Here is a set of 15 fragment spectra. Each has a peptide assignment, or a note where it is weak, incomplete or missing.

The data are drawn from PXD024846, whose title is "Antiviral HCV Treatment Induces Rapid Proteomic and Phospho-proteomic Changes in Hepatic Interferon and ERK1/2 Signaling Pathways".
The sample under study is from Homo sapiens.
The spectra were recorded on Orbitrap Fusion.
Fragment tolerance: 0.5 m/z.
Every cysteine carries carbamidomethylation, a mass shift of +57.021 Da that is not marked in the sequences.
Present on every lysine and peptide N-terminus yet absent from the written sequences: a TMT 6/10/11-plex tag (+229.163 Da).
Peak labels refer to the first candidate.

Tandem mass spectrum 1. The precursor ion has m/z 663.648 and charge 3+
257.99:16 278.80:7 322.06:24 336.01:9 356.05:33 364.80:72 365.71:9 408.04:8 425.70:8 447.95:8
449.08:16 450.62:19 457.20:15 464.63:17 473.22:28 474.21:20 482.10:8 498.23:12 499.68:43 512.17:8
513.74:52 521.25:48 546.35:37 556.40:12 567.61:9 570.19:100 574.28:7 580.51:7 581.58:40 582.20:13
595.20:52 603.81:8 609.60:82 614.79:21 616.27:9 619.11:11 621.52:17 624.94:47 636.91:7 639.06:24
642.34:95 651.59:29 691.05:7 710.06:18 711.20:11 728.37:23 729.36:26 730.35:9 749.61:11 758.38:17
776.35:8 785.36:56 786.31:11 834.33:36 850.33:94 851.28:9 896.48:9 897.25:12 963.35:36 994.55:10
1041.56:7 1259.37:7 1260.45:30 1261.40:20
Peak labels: y2+ +M[+15.9949]R 322.06 | y5+ +TTD 639.06 | y7+ +PN 850.33 | y7++ 425.70 | y8+ +L 963.35 | y8++ 482.10 | y10++ +GI 567.61 | b2+ +RS 473.22 | b6++ 457.20 | b7++ +I 513.74 | b8++ +L 570.19 | b9++ +P 619.11 | b13++ 834.33 | b5-H3PO4+ 758.38 | b7-H3PO4++ 464.63 | b8-H3PO4+ 1041.56 | b8-H3PO4++ 521.25 | b13-H3PO4++ 785.36 | a3+ 574.28 | y7+ 13C 851.28
Top hit: RSESS[+79.9663]GILPNTTDM[+15.9949]R [less likely]; else RSES[+79.9663]SGILPNTTDM[+15.9949]R [less likely]; else RS[+79.9663]ESSGILPNTTDM[+15.9949]R [less likely]
Localization is not certain.
Source protein: A-kinase anchor protein 1, mitochondrial (AKAP1, Q92667); Observed mass: 1987.922 Da

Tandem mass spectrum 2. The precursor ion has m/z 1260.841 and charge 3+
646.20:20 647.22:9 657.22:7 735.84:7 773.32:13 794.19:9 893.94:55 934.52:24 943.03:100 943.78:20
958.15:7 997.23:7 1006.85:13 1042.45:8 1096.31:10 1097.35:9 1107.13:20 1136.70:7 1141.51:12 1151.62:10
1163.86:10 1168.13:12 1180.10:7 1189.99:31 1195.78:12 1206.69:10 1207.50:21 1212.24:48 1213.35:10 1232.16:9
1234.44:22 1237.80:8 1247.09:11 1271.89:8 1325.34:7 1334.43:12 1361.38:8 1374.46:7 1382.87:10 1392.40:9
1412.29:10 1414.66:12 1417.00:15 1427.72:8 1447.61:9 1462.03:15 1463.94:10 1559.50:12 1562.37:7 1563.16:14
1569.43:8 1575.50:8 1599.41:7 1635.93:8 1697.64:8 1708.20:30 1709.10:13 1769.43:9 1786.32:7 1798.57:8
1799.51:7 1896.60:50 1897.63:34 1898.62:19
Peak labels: no ion series assigned
Top hit: none found
Observed mass: 3779.501 Da

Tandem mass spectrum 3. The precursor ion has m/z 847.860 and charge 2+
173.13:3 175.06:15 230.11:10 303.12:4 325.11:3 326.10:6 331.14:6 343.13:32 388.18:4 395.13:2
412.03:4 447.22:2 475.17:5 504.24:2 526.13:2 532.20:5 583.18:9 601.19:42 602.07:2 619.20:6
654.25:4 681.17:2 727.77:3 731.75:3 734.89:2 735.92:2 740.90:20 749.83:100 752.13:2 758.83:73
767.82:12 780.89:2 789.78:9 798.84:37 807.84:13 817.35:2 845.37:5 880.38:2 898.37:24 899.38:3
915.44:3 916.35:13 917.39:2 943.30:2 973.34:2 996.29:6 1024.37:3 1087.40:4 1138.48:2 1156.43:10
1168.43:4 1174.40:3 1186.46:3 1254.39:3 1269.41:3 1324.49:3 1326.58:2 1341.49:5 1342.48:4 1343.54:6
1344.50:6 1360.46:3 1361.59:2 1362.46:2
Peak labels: y1+ +R 175.06 | y3+ +PA 343.13 | b1+ +T 331.14 | b2+ +G 388.18 | b3+ +S 475.17 | b4+ +G 532.20 | b7+ +S[+79.9663]PF 943.30 | y3-H2O+ 325.11 | y3-NH3+ 326.10 | y4-H3PO4+ 412.03 | y5-H3PO4+ 526.13 | y6-H3PO4+ 583.18 | y7-H3PO4+ 654.25 | y9-H3PO4+ 898.37 | b5-H3PO4+ 601.19 | b7-H3PO4+ 845.37 | b8-H3PO4+ 916.35 | b9-H3PO4+ 973.34 | b10-H3PO4+ 1087.40 | b10-NH3+ 1168.43 | b11-H3PO4+ 1254.39 | a1+ 303.12 | a3+ 447.22 | a4+ 504.24 | a11+ 1324.49 | p-H3PO4++ 798.84 | b5-H3PO4+ 13C 602.07 | b8-H3PO4+ 13C 917.39
Top hit: TGSGS[+79.9663]PFAGNS[+79.9663]PAR [almost certain]
Share of listed intensity explained: 42%; Backbone bonds with an ion: 7 of 13; Source protein: Zinc finger CCCH domain-containing protein 4 (ZC3H4, Q9UPT8); Observed mass: 1693.705 Da

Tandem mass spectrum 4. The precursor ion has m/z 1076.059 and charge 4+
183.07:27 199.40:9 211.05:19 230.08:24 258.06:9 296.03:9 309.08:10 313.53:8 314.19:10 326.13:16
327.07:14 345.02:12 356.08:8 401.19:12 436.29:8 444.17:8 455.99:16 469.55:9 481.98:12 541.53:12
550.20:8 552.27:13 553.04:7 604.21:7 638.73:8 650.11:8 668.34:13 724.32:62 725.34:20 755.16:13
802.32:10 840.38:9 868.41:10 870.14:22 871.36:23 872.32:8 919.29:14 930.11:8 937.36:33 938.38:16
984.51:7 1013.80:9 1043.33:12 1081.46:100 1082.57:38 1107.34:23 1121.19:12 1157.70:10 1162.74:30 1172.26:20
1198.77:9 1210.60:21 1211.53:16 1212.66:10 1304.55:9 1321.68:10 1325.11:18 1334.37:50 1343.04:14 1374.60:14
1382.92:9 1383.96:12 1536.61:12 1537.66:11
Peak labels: y3+ +LLR 401.19 | y5++ +PE 314.19 | y6+ +P 724.32 | y7+ +F 871.36 | y7++ 436.29 | y8+ +I 984.51 | y9+ +P 1081.46 | y10+ +E 1210.60 | y13+ +PTQ 1536.61 | b1+ +D 345.02 | b2+ +H 481.98 | b4+ +SV 668.34 | b5+ +S 755.16 | b6+ +L 868.41 | y11-NH3+ 1321.68 | b4-H2O+ 650.11 | b7-H3PO4+ 937.36 | b12-H3PO4++ 870.14 | b16-H3PO4++ 1121.19 | b20-H3PO4++ 1334.37 | a10+ 1304.55 | a6+ or b18-H2O+++ 840.38 | b21-H3PO4++ or b20++ 1382.92 | y6+ 13C 725.34 | y7+ 13C 872.32 | b7-H3PO4+ 13C 938.38 | y9+ 13C 1082.57 | y10+ 13C 1211.53 | y13+ 13C 1537.66
Top hit: DHSVSLS[+79.9663]PSLFKPEEFTPLDPTQEPIFPPELLR [more likely than not]; else DHSVSLSPS[+79.9663]LFKPEEFTPLDPTQEPIFPPELLR [less likely]; else DHSVSLSPSLFKPEEFT[+79.9663]PLDPTQEPIFPPELLR [less likely]
Localization is not certain.
Source protein: Xanthine dehydrogenase/oxidase (XDH, P47989); Observed mass: 4300.207 Da

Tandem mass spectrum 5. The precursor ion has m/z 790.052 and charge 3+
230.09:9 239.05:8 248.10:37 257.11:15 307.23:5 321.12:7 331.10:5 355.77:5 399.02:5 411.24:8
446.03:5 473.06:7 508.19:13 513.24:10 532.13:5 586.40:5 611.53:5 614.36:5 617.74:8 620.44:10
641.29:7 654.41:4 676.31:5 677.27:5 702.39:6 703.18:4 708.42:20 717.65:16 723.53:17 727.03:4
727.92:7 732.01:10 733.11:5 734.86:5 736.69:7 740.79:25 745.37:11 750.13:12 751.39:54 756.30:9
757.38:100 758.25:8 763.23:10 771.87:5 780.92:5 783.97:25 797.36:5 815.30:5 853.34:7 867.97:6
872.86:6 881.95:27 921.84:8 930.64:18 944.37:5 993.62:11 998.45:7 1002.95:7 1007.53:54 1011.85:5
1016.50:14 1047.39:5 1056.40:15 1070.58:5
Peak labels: no ion series assigned
Top hit: none found
Observed mass: 2367.134 Da

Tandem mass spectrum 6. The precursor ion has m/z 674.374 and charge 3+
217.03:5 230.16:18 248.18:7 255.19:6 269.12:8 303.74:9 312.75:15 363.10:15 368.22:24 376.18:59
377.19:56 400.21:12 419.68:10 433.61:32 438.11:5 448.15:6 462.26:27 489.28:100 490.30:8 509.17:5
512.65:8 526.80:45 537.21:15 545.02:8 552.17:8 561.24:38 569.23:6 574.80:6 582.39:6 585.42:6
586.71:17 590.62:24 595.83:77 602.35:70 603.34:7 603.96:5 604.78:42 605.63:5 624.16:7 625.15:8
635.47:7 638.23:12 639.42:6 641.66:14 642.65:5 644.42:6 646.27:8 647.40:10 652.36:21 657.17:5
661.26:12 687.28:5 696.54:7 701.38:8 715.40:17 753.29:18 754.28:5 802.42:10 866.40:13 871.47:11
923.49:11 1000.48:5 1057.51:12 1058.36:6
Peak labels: y1+ +K 376.18 | y2+ +L 489.28 | y3+ +I 602.35 | y4+ +L 715.40 | y5+ +S 802.42 | b2+ +GL 400.21 | b3+ +H 537.21 | b3++ 269.12 | b4+ +S 624.16 | b4++ 312.75 | b5+ +E 753.29 | b6+ +L 866.40 | b6++ 433.61 | b7+ +G 923.49 | b7++ 462.26 | b8++ +E 526.80 | y3-NH3+ 585.42 | y6-H3PO4+ 871.47 | y7-H3PO4+ 1000.48 | y8-H3PO4+ 1057.51 | y8-H2O++ 569.23 | b9-H3PO4++ 561.24 | b10-H3PO4++ 604.78 | b11-H3PO4++ 661.26 | b11-H2O++ 701.38 | a3+ 509.17 | p-H3PO4+++ 641.66 | y2+ 13C 490.30 | y3+ 13C 603.34 | b5+ 13C 754.28 | y8-H3PO4+ 13C 1058.36
Top hit: GLHSELGES[+79.9663]SLILK [highly likely]; else GLHSELGESS[+79.9663]LILK [less likely]
Localization is not certain.
Share of listed intensity explained: 60%; Backbone bonds with an ion: 12 of 13; Source protein: Activin receptor type-1-like (ACVRL1, P37023); Observed mass: 2020.100 Da

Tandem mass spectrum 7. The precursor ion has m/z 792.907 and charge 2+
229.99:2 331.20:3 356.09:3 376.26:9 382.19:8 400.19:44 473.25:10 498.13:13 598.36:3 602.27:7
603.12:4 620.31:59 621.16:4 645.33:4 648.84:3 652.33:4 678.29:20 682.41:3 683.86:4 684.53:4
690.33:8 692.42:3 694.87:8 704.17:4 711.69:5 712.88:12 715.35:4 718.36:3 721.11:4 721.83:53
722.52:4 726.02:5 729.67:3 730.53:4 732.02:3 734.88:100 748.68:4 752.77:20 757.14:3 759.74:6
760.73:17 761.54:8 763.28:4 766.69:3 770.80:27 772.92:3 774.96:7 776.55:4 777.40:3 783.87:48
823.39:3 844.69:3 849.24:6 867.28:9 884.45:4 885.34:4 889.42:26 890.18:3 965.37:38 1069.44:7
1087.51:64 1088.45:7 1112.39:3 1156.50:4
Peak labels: y1+ +K 376.26 | y2+ +P 473.25 | y3+ +F 620.31 | y6+ +PGD 889.42 | y8+ +PT 1087.51 | b1+ +T 331.20 | b2+ +S[+79.9663] 498.13 | b7+ 965.37 | b8+ +F 1112.39 | y3-H2O+ 602.27 | y4-NH3+ 718.36 | y8-H2O+ 1069.44 | y9-H3PO4+ 1156.50 | b2-H3PO4+ 400.19 | b4-H3PO4+ 598.36 | b4-H2O+ 678.29 | b7-H3PO4+ 867.28 | p-H2O++ 783.87 | y3+ 13C 621.16 | y8+ 13C 1088.45
Top hit: TS[+79.9663]PTPGDFPK [almost certain]
Share of listed intensity explained: 49%; Backbone bonds with an ion: 6 of 9; Source protein: TBC1 domain family member 2B (TBC1D2B, Q9UPU7); Observed mass: 1583.799 Da

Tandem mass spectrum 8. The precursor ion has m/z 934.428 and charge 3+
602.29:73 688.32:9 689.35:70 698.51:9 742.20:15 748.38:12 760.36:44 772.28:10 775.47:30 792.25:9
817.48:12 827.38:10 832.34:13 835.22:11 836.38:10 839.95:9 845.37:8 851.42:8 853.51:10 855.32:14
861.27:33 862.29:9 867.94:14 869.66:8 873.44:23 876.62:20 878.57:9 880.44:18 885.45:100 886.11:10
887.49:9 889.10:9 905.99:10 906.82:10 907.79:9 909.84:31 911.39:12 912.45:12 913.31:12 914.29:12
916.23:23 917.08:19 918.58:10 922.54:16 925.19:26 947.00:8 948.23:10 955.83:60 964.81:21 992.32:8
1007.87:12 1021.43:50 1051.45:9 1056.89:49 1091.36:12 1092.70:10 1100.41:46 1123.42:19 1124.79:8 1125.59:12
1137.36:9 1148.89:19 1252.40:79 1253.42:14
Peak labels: no ion series assigned
Top hit: unidentified
Observed mass: 2800.262 Da

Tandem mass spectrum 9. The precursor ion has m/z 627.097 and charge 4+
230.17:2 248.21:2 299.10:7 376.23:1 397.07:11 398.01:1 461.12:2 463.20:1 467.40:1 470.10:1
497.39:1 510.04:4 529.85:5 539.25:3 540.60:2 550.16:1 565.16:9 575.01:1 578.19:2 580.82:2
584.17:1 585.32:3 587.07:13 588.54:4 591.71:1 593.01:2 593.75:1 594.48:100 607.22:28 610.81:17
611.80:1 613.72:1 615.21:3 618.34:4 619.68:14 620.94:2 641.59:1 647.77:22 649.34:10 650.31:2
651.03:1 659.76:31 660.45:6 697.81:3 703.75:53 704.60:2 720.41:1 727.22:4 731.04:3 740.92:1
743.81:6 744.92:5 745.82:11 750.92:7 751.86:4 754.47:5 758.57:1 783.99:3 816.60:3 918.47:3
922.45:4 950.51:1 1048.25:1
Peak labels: y4+ 649.34 | y7+ +PGD 918.47 | y9++ +LR 594.48 | y12++ +PSD 743.81 | y13++ +K 922.45 | y14+++ +P 647.77 | y16+++ +PA 703.75 | b1+ +S[+79.9663] 397.07 | b3+ +PA 565.16 | b8++ 659.76 | b13+++ 619.68 | y9-H2O++ 585.32 | b8-H3PO4++ 610.81 | b10-H3PO4++ 745.82 | b13-H3PO4+++ 587.07 | b1+ 13C 398.01 | y4+ 13C 650.31
Top hit: S[+79.9663]PAPKPSDLRPGDVSSK [almost certain]
Share of listed intensity explained: 69%; Backbone bonds with an ion: 7 of 16; Source protein: Caldesmon (CALD1, Q05682); Observed mass: 2504.359 Da

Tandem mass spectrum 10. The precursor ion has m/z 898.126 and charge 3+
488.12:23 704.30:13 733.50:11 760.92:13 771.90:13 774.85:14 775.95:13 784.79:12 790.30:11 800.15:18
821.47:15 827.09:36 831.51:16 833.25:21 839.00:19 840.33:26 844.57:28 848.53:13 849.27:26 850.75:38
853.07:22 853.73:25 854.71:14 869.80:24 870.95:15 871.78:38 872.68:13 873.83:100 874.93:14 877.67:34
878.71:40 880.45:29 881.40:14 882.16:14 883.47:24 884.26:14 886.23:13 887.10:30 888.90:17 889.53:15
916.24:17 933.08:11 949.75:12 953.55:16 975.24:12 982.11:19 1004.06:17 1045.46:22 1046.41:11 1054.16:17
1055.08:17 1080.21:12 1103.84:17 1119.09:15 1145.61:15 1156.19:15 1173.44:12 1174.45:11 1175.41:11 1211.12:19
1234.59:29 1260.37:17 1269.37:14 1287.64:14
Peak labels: y4+ 488.12 | y8+ 916.24 | y10+ +QE 1173.44 | b13++ 888.90 | b17-H3PO4++ 1054.16 | y9+ or b16++ 1045.46 | y10+ 13C 1174.45
Top hit: RT[+79.9663]SAQVAVFHLQEIAEDELAR [more likely than not]; else RTS[+79.9663]AQVAVFHLQEIAEDELAR [less likely]
Localization is not certain.
Source protein: Zinc finger protein 512B (ZNF512B, Q96KM6); Observed mass: 2691.356 Da

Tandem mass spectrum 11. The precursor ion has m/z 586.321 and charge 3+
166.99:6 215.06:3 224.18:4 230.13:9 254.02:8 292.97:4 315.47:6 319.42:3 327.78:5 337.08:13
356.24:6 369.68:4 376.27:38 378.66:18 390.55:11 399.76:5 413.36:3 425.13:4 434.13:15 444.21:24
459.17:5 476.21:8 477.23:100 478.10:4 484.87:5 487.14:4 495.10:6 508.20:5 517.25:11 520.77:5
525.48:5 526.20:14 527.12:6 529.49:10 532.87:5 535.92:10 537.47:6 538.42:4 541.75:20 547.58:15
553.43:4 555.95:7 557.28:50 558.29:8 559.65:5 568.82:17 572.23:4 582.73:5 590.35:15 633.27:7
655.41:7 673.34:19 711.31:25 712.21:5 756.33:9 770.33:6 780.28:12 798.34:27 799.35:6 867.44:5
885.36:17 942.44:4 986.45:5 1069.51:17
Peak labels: y1+ +K 376.27 | y2+ +T 477.23 | y3+ +L 590.35 | b2+ +VD 444.21 | b3+ +L 557.28 | b5+ +PG 711.31 | b6+ +S 798.34 | b6++ 399.76 | b7+ +S 885.36 | b8+ +T 986.45 | y2-H2O+ 459.17 | y3-H2O+ 572.23 | y4-H3PO4+ 673.34 | y4-H3PO4++ 337.08 | y6-NH3+ 942.44 | b6-H2O+ 780.28 | b7-H2O+ 867.44 | b7-H2O++ 434.13 | b9-H3PO4+ 1069.51 | y2+ 13C 478.10 | b3+ 13C 558.29 | b5+ 13C 712.21 | b6+ 13C 799.35
Top hit: VDLPGSSTT[+79.9663]LTK [about even]; else VDLPGSS[+79.9663]TTLTK [less likely]; else VDLPGSST[+79.9663]TLTK [less likely]
Localization is not certain.
Source protein: Sorbin and SH3 domain-containing protein 2 (SORBS2, O94875); Observed mass: 1755.941 Da

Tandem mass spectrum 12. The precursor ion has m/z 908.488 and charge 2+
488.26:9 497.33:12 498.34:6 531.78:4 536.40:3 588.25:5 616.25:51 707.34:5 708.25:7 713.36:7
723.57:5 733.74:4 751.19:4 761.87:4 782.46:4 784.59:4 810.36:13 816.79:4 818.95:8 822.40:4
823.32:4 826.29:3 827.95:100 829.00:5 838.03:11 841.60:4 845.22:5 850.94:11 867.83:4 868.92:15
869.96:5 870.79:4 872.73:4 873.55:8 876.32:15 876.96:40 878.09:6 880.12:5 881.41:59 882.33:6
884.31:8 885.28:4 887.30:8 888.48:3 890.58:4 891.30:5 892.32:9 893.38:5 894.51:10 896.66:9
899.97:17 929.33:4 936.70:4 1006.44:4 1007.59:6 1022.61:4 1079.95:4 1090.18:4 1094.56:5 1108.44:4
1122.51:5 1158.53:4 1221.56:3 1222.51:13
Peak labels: no ion series assigned
Top hit: no confident match
Observed mass: 1814.961 Da

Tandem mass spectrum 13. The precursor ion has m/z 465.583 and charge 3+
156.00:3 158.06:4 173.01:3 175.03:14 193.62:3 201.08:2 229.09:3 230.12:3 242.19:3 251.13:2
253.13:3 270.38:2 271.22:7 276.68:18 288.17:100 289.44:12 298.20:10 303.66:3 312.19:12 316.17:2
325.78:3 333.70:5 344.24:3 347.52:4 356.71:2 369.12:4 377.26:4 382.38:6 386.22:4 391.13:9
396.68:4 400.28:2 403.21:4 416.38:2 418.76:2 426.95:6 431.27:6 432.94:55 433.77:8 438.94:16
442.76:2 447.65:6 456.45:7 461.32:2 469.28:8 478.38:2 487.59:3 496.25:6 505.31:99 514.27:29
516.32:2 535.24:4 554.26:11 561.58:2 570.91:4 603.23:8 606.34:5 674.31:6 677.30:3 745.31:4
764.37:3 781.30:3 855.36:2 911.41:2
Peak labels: y1+ +R 175.03 | y2+ +L 288.17 | y3+ +D 403.21 | y5+ +SI 603.23 | y6+ +A 674.31 | y7+ +A 745.31 | b5++ 396.68 | b8++ +SID 554.26 | y1-NH3+ 158.06 | y9-H3PO4+ 911.41 | b3-H3PO4++ 276.68 | b4-H3PO4++ 312.19 | b6-H3PO4+ 781.30 | b6-H3PO4++ 391.13 | y9++ or b8-H3PO4++ 505.31 | p-H3PO4+++ 432.94
Top hit: RPS[+79.9663]AASIDLR [almost certain]
Share of listed intensity explained: 61%; Backbone bonds with an ion: 6 of 9; Source protein: PML-RARA-regulated adapter molecule 1 (PRAM1, Q96QH2); Observed mass: 1393.727 Da

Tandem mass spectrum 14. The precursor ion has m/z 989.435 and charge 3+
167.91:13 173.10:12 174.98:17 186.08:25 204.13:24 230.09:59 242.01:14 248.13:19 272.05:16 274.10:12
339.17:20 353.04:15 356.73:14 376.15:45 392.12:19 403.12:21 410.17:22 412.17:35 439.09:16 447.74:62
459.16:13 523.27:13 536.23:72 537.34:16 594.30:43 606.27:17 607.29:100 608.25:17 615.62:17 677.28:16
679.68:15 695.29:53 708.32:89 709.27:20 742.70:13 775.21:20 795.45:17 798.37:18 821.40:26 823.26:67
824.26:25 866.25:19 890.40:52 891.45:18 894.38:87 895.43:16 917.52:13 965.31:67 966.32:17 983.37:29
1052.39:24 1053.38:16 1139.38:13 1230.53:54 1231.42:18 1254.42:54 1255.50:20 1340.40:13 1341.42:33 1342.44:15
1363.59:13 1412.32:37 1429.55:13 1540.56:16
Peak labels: y1+ +K 376.15 | y2+ +C 536.23 | y3+ +A 607.29 | y4+ +T 708.32 | y5+ +L 821.40 | y23++ 1340.40 | b4+ 594.30 | b5+ +T 695.29 | b6+ +Q 823.26 | b6++ 412.17 | b7+ +A 894.38 | b7++ 447.74 | b8+ +A 965.31 | b9+ +S 1052.39 | b10+ +S 1139.38 | b11+ +D 1254.42 | b12+ +S 1341.42 | b14+ +AQ 1540.56 | y6-H3PO4+ 890.40 | b5-H2O+ 677.28 | a3+ 403.12 | p-H2O+++ 983.37 | y2+ 13C 537.34 | y3+ 13C 608.25 | y4+ 13C 709.27 | b6+ 13C 824.26 | b7+ 13C 895.43 | b8+ 13C 966.32 | b9+ 13C 1053.38 | b11+ 13C 1255.50 | b12+ 13C 1342.44
Top hit: GGSYTQAASSDSAQGS[+79.9663]DVS[+79.9663]LTACK [highly likely]; else GGSYTQAASSDS[+79.9663]AQGSDVS[+79.9663]LTACK [less likely]
Localization is not certain.
Share of listed intensity explained: 65%; Backbone bonds with an ion: 16 of 23; Source protein: HLA class I histocompatibility antigen, A alpha chain (HLA-A, P04439); Observed mass: 2965.283 Da

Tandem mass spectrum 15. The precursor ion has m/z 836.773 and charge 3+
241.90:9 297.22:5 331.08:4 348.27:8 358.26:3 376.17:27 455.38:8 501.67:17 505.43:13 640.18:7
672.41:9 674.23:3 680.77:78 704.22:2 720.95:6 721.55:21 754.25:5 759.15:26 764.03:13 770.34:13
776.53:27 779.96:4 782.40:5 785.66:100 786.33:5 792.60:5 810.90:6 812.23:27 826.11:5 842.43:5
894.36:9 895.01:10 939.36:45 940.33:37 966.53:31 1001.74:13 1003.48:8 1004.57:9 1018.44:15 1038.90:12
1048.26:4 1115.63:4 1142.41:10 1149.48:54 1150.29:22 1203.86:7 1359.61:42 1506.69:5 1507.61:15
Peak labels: y1+ +K 376.17 | y2+ +E 505.43 | y7++ 501.67 | y8+ +L 1115.63 | y10+ +PM[+15.9949] 1359.61 | y10++ 680.77 | y12++ +PL 785.66 | y13++ +I 842.43 | b6+ 939.36 | b8+ +PL 1149.48 | b11+ +PM[+15.9949]L 1506.69 | b14++ +PLA 894.36 | y4-NH3+ 704.22 | y12-H2O++ 776.53 | b7-H2O+ or b17-H3PO4++ 1018.44 | b8+ 13C 1150.29
Top hit: QS[+79.9663]ATEIPLPM[+15.9949]LPLADTEK [more likely than not]; else QSAT[+79.9663]EIPLPM[+15.9949]LPLADTEK [less likely]
Localization is not certain.
Source protein: Septin-1 (SEPTIN1, Q8WYJ6); Observed mass: 2507.297 Da